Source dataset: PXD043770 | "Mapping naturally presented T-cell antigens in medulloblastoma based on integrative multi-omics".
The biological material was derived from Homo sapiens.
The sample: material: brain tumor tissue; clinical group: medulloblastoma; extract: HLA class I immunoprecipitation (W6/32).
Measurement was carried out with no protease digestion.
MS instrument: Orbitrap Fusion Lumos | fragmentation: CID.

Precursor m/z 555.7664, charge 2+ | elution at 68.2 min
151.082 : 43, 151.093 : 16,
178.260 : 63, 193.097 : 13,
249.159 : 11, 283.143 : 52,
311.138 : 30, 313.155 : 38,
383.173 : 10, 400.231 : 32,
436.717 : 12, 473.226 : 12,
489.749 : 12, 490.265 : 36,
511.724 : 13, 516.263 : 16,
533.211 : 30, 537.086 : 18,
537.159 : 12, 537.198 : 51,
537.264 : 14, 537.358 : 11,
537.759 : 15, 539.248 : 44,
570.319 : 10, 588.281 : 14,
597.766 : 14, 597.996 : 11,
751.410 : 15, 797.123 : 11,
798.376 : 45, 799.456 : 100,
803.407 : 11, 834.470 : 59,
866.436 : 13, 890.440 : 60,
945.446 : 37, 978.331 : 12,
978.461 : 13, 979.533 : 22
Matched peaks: 313.16 [y2], 588.28 [y4], 803.41 [y6], 890.44 [y7], 798.38 [b7], 945.45 [b8], 473.23 [b8 2+], 436.72 [y7-H2O 2+], 193.10 [a2]
Call: GYSSKFQFF 0.99
Mods: none | Chemical formula: C55H71N11O14 | Error: +0.0 ppm | Matched intensity: 23% | Backbone bonds with an ion: 5 of 8 | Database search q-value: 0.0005 | Protein: FERM domain-containing protein 5 (FRMD5, Q7Z6J6) | Protein's organism: Homo sapiens | Measured neutral mass: 1109.518 Da | Residues the ladder does not order: G1-Y2, S4-K5, F6-Q7